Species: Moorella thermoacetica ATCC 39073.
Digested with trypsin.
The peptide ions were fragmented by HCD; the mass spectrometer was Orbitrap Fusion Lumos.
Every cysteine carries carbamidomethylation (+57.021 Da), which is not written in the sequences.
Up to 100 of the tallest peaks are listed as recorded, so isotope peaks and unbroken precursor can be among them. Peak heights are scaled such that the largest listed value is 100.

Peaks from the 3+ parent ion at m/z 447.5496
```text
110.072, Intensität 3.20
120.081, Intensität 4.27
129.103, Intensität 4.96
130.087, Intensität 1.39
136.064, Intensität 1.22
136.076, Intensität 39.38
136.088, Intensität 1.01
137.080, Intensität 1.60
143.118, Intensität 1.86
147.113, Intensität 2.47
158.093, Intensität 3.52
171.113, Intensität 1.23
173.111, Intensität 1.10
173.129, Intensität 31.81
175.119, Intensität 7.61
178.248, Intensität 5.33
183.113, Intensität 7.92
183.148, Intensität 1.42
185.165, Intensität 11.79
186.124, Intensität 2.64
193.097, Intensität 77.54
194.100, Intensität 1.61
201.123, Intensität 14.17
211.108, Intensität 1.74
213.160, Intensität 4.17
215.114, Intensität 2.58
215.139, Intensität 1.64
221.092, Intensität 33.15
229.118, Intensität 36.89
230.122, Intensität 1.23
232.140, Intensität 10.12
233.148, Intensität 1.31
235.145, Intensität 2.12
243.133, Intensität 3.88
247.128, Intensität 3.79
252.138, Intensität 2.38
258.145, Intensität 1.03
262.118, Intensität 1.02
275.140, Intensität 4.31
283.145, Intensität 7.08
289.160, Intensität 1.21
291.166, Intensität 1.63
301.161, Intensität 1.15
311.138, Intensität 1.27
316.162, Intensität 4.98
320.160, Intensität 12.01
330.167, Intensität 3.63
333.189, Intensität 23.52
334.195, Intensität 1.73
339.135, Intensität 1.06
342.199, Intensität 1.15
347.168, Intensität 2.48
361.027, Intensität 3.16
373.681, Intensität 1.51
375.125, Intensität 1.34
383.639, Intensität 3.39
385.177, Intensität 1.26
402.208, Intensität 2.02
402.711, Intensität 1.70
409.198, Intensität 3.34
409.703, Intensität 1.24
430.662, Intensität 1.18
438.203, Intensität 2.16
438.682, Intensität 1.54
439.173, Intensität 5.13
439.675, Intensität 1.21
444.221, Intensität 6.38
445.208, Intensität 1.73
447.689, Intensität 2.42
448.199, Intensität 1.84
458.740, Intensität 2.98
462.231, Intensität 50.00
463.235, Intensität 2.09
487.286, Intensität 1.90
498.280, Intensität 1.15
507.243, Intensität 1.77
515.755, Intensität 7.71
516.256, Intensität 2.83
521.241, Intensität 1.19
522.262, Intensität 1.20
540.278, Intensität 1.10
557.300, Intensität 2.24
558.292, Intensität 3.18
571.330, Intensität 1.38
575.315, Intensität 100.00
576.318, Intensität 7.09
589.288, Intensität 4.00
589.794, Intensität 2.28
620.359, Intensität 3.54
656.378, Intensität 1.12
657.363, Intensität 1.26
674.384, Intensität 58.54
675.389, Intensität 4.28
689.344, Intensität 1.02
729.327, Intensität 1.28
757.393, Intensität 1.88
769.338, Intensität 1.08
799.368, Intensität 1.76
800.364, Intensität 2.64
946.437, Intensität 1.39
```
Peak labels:
175.119	y(1)
232.140	y(2)
347.168	y(3)
252.138	y(4)²⁺
373.681	y(7)²⁺
409.198	y(8)²⁺
515.755	y(10)²⁺
589.288	y(11)²⁺
311.138	b(2)
158.093	y(1)-NH3
215.114	y(2)-NH3
243.133	y(4)-H2O²⁺
729.327	y(7)-NH3
800.364	y(8)-NH3
507.243	y(10)-NH3²⁺
283.145	a(2)
120.081	imm(F)
136.076	imm(Y)
137.080	imm(Y) isotope
409.703	y(8)²⁺ isotope
516.256	y(10)²⁺ isotope
589.794	y(11)²⁺ isotope
Proposed sequence: YFNVAGADRDGR - secure, 99%
Formula: C57H85N19O19
Monoisotopic mass: 1339.6269 Da
Error: +0.0 ppm
Explained intensity: 16%
Order not shown by the fragments: N3-V4, G6-D8
Another precursor seems to contribute: GYVLETGR [z=2] - b(2) 221.092, b(3) 320.160, y(3) 333.189, y(4) 462.231, y(5) 575.315, y(6) 674.384